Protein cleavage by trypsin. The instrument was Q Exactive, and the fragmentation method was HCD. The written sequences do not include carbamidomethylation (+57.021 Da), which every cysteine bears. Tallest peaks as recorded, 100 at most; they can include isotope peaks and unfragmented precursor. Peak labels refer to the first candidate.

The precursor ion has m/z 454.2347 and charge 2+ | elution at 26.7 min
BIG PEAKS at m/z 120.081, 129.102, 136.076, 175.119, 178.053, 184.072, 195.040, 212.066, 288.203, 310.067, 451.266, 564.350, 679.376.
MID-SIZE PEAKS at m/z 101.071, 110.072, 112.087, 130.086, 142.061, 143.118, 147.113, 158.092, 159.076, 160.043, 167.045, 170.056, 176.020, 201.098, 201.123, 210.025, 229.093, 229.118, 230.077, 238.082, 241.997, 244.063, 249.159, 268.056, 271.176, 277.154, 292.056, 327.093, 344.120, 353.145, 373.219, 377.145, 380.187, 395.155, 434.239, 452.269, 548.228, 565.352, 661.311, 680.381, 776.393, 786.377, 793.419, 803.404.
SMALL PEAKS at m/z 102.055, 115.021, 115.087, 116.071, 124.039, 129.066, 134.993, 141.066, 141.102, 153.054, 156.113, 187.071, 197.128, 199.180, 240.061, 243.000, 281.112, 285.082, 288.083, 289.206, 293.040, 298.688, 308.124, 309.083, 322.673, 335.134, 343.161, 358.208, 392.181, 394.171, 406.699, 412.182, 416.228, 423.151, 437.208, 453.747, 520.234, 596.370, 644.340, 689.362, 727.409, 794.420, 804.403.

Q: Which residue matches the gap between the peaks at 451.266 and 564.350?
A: Observed 113.084, residue mass 113.084, matched to leucine or isoleucine (L/I).

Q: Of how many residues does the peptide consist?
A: 7 residues.

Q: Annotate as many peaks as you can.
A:
175.119	y1+ +R
288.203	y2+ +I
451.266	y3+ +Y
564.350	y4+ +L
679.376	y5+ +D
793.419	y6+ +N
229.093	b2+ +NN
344.120	b3+ +D
158.092	y1-NH3+
271.176	y2-NH3+
434.239	y3-NH3+
776.393	y6-NH3+
212.066	b2-NH3+
327.093	b3-NH3+
201.098	a2+
201.123	DL-CO internal
229.118	DL internal
230.077	ND internal
249.159	LY-CO internal
277.154	LY internal
343.161	NDL internal
392.181	DLY internal
112.087	immonium R-NH3
136.076	immonium Y
289.206	y2+ isotope
452.269	y3+ isotope
565.352	y4+ isotope
680.381	y5+ isotope
794.420	y6+ isotope

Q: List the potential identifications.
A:
1. NNDLYIR (high)

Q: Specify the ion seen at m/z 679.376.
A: Peak m/z 679.376 -> y5+: the last 5 residues (DLYIR), charge 1+.

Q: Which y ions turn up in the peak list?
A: y1, y2, y3, y4, y5 and y6.